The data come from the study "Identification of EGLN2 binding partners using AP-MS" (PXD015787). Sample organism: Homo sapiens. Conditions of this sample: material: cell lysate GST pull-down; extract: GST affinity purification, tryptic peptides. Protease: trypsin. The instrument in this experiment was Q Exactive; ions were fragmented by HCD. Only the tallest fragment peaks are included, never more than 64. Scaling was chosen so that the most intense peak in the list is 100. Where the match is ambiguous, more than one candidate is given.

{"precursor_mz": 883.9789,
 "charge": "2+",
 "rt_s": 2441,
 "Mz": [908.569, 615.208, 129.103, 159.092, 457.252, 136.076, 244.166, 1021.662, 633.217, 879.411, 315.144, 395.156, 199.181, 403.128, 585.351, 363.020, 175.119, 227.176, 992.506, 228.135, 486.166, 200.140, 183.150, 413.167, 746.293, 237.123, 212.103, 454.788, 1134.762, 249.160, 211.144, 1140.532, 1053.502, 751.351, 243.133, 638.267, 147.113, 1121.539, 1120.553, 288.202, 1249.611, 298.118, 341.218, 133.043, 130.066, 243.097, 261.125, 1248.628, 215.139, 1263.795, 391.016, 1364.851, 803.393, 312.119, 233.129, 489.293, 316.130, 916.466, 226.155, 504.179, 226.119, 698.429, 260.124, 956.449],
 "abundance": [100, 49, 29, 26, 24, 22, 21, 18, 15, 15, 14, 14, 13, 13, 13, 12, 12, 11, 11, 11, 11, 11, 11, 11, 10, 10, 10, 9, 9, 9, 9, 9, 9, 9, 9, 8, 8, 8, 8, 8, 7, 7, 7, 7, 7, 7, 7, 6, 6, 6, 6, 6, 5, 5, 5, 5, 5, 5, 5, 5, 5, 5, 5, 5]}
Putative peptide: (+27.99)-DVC(+57.02)TELLPLIKPQGR
Reliability: 0.90
Mods: formylation on the N-terminus and carbamidomethylation on C3 | Formula: C77H131N21O24S | Theoretical neutral mass: 1765.9397 Da | Precursor error: +2.0 ppm | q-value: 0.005 | Taxon: Homo sapiens | Precursor neutral mass: 1765.943 Da
Marked peaks: 133.043 = immonium C(cam), 175.119 = y1, 183.150 = int LP-CO, 199.181 = int LL-CO, 211.144 = int LP, 215.139 = int EL-CO, 226.119 = int PQ, 226.155 = int KP, 227.176 = int LL, 243.097 = b2, 243.133 = int EL, 403.128 = b3, 454.788 = y8++, 457.252 = y4, 486.166 = b4-H2O, 504.179 = b4, 585.351 = y5, 615.208 = b5-H2O, 633.217 = b5, 698.429 = y6, 746.293 = b6, 908.569 = y8, 956.449 = b8, 1021.662 = y9, 1263.795 = y11, 1364.851 = y12